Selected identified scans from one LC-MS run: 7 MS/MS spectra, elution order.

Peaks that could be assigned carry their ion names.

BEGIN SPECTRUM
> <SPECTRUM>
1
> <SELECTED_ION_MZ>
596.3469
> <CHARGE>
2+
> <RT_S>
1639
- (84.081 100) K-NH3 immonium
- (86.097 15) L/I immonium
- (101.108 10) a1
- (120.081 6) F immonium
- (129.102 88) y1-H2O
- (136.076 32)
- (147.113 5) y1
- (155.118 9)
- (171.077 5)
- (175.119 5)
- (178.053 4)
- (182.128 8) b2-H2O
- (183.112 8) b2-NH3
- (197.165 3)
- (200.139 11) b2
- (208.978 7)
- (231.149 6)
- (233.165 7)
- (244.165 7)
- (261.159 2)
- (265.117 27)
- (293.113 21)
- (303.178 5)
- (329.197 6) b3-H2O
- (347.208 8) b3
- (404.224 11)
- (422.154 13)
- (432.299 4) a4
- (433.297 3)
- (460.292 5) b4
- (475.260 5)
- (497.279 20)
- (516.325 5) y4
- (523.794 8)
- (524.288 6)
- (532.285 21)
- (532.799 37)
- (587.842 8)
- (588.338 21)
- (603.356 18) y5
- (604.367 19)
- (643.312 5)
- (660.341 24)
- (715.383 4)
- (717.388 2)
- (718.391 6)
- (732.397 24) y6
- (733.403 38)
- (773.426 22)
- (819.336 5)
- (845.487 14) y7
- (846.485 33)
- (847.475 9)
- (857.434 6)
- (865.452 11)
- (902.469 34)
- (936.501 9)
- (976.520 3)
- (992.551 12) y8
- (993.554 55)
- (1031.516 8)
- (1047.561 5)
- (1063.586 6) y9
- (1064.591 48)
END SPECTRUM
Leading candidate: KAFLESVNRK
Probability correct: 99%
Calculated monoisotopic mass: 1190.6772 Da
Bond coverage: 7 of 9
Observed mass: 1190.679 Da

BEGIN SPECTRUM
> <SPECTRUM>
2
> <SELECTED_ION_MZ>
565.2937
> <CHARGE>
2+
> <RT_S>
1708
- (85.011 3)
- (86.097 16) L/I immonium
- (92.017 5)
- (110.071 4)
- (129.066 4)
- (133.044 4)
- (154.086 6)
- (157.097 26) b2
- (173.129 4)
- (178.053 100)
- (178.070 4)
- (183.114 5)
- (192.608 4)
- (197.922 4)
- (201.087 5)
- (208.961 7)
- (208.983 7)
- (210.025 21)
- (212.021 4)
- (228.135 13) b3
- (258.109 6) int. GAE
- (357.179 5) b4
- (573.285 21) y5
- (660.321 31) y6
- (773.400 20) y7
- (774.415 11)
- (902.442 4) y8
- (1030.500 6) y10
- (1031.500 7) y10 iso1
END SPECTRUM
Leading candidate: VGAEISPEEAK
Probability correct: 90%
Calculated monoisotopic mass: 1128.5663 Da
Bond coverage: 6 of 10
Observed mass: 1128.573 Da

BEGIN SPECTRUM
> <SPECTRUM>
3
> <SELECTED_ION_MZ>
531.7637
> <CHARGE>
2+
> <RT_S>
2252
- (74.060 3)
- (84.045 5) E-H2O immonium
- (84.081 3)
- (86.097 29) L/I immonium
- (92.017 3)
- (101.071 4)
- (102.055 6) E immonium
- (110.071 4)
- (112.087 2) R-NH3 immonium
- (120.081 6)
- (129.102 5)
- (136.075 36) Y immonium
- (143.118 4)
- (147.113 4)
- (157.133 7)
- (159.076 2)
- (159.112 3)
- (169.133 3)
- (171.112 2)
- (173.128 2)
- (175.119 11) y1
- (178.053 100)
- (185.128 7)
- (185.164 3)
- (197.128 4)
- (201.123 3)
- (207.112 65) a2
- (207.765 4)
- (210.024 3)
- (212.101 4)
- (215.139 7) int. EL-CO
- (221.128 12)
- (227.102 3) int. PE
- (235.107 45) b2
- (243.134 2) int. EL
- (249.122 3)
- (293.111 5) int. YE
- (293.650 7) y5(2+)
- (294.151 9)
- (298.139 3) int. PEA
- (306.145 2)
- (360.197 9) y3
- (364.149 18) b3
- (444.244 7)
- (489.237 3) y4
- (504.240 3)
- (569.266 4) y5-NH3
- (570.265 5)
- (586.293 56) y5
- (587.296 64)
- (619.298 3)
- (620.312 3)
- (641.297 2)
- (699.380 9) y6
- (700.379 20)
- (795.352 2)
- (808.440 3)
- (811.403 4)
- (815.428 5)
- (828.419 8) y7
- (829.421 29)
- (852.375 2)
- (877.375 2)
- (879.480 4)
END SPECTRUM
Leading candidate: AYELPEANR
Probability correct: 99%
Calculated monoisotopic mass: 1061.5142 Da
Bond coverage: 6 of 8
Observed mass: 1061.513 Da

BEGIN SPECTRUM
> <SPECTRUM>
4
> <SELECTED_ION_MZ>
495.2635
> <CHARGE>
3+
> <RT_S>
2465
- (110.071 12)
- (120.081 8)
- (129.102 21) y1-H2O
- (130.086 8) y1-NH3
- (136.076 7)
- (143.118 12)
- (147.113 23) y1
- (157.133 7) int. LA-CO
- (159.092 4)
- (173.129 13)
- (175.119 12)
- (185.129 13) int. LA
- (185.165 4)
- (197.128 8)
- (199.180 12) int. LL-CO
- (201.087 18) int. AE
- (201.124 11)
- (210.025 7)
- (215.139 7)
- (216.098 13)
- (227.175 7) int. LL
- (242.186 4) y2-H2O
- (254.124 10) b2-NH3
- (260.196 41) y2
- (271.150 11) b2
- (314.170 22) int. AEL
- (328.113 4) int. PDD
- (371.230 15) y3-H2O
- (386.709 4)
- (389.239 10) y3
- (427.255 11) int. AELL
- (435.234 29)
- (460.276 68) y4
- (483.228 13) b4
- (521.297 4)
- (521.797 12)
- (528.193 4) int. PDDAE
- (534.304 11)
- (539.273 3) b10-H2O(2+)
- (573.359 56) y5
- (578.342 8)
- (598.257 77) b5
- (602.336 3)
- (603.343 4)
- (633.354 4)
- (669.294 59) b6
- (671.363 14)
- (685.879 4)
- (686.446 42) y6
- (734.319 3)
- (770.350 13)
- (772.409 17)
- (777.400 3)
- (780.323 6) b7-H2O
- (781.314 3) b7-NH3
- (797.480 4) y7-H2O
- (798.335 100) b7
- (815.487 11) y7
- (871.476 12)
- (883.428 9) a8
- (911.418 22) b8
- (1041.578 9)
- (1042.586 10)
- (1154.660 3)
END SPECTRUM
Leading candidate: NRPDDAELLAELK
Probability correct: 99%
Calculated monoisotopic mass: 1482.7678 Da
Bond coverage: 10 of 12
Observed mass: 1482.769 Da
Looks chimeric with: LSQLGLVTHVPYR, 3+, precursor 494.95. Ions: 175.119 y1, 201.124 b2, 435.234 y3, 534.304 y4, 671.363 y5, 772.409 y6, 871.476 y7, 1041.578 y9, 1154.660 y10

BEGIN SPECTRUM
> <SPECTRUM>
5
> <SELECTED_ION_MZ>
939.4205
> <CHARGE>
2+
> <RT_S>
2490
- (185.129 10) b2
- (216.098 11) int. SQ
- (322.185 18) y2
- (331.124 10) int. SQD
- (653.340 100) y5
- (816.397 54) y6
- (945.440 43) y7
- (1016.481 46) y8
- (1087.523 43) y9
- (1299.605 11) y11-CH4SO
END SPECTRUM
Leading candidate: LASQDEM[Oxidation]AAEYPAYFR
Probability correct: 90%
Calculated monoisotopic mass: 1876.8302 Da
Bond coverage: 7 of 15
Observed mass: 1876.826 Da

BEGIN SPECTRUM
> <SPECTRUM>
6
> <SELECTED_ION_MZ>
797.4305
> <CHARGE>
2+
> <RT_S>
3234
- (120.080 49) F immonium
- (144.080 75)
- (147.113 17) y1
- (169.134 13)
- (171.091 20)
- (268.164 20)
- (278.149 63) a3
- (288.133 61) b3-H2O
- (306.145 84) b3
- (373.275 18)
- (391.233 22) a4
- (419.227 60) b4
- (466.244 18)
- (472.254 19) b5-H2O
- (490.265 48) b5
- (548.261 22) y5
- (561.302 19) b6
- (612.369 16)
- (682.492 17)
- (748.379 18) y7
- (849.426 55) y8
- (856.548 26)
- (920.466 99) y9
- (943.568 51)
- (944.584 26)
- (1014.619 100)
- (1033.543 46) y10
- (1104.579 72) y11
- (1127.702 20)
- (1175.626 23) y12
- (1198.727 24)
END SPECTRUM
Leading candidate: ASFLAAIATTVTQGDK
Probability correct: 99%
Calculated monoisotopic mass: 1592.8410 Da
Bond coverage: 9 of 15
Observed mass: 1592.846 Da

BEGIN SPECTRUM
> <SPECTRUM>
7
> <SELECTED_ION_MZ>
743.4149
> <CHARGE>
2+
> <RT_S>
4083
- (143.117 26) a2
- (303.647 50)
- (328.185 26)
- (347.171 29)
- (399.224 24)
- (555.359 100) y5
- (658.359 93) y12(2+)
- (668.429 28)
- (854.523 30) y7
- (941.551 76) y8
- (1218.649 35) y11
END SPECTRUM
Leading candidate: VAPGGYSWLPLGLR
Probability correct: 90%
Calculated monoisotopic mass: 1484.8140 Da
Bond coverage: 5 of 13
Observed mass: 1484.815 Da

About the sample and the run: Taxonomy: Amycolatopsis mediterranei S699. Conditions of this sample: material: cells. Digestion was done with trypsin. MS/MS acquired on Q Exactive.